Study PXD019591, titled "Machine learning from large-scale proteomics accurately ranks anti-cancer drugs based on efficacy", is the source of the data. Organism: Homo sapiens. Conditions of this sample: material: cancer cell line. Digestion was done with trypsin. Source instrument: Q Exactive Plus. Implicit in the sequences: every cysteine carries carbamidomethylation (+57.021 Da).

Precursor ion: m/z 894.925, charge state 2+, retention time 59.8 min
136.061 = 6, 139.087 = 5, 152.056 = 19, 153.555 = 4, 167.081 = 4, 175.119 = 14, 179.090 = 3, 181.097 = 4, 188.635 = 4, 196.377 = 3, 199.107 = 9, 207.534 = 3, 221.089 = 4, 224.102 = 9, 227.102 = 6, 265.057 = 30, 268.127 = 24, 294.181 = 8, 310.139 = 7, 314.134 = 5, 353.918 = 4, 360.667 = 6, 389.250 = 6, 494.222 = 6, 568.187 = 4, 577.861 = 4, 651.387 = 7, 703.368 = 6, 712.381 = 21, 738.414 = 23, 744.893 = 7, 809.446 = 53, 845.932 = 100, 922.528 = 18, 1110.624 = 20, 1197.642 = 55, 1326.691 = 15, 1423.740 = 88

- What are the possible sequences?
    S[Phospho]PTPESSTIASYVTLR, very strong

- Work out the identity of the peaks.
  y1 +R 175.119
y3 +TL 389.250
y5 +YV 651.387
y6 +S 738.414
y7 +A 809.446
y8 +I 922.528
y10 +ST 1110.624
y11 +S 1197.642
y12 +E 1326.691
y13 +P 1423.740
y13 2+ 712.381
b2 +S[Phospho]P 265.057
y13-H2O 2+ 703.368
b2-H3PO4 167.081
b3-H3PO4 268.127
b5-H3PO4 494.222
precursor-H3PO4 2+ 845.932
internal-PT-H2O 181.097
internal-PT 199.107
internal-PE 227.102
internal-PES 314.134

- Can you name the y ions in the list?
  y1, y3, y5, y6, y7, y8, y10, y11, y12 and y13.

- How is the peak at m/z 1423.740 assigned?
  The annotation at m/z 1423.740 is y13, which stands for the last 13 residues (PESSTIASYVTLR), charge 1+.